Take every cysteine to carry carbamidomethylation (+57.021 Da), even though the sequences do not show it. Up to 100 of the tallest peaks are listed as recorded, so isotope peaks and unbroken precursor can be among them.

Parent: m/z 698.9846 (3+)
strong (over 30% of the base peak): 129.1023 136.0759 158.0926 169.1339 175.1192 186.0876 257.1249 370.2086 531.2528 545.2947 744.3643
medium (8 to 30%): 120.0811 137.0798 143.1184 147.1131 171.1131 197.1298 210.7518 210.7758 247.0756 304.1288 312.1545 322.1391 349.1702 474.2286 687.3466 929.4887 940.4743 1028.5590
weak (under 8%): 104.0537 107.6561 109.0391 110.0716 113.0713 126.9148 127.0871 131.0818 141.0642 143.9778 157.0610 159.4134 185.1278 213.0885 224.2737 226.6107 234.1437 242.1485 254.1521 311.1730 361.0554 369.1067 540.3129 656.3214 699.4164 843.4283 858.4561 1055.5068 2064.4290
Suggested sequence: GTYLDMANSSDPVGGVGPSDR
Probability correct: 90%
Monoisotopic mass: 2093.9324 Da | Matched intensity: 65% | Cleavages seen: 9 of 20 | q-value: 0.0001 | Protein match: OmpW family protein (ompW2, Q0K538) | Organism: Cupriavidus necator | Precursor neutral mass: 2093.932 Da | Residues the ladder does not order: G1-Y3, L4-S10, G15-V16, P18-D20
Peak annotations:
175.1192	y1
474.2286	y4
531.2528	y5
687.3466	y7
744.3643	y8
843.4283	y9
940.4743	y10
1055.5068	y11
322.1391	b3
158.0926	y1-NH3
257.1249	y5-H2O²⁺
141.0642	b2-H2O
304.1288	b3-H2O
131.0818	a2
169.1339	internal PV-CO
186.0876	internal AN
197.1298	internal PV
213.0885	internal DP
247.0756	internal DM
311.1730	internal PVGG
312.1545	internal DPV
104.0537	imm(M)
136.0759	imm(Y)
137.0798	imm(Y) M+1

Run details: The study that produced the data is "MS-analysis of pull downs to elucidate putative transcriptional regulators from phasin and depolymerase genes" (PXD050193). Organism(s): Cupriavidus necator H16. Sample details: strain: Re2058/pCB113 (derived from H16); material: promoter pull-down eluate from crude protein extract; medium: mineral salts medium with canola oil and urea; treatment: promoter DNA pull-down. The digestion used trypsin. The peptides were measured on Q Exactive HF. Fragments with a clear isotope pattern were recalculated as singly charged ions.